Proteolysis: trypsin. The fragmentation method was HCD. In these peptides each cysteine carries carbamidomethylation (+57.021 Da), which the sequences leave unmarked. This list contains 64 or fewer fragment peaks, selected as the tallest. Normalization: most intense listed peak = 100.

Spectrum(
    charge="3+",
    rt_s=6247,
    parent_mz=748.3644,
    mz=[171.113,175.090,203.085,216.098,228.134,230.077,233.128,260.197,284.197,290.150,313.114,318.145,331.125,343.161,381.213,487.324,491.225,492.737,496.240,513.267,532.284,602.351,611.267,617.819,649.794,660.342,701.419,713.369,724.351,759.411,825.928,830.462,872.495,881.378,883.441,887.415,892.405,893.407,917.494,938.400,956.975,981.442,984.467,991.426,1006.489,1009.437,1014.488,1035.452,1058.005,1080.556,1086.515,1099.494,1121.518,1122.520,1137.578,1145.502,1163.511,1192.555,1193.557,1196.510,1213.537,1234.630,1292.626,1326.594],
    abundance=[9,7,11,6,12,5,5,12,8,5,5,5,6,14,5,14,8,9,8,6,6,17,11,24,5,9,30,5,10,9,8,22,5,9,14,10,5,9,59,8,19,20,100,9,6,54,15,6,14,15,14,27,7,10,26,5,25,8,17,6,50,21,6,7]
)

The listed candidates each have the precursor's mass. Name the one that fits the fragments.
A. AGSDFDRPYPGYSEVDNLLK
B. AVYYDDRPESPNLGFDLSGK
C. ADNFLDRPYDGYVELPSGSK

Answer: A

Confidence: high
Explained peaks:
260.197: y2
487.324: y4
602.351: y5
701.419: y6
830.462: y7
917.494: y8
1080.556: y9
1137.578: y10
1234.630: y11
617.819: y11^2
825.928: y14^2
883.441: y15^2
956.975: y16^2
1014.488: y17^2
1058.005: y18^2
1086.515: y19^2
216.098: b3
331.125: b4
1009.437: b9
1163.511: b11
313.114: b4-H2O
991.426: b9-H2O
1145.502: b11-H2O
981.442: a9
228.134: int. NL
230.077: int. DN
318.145: int. YPG
343.161: int. DNL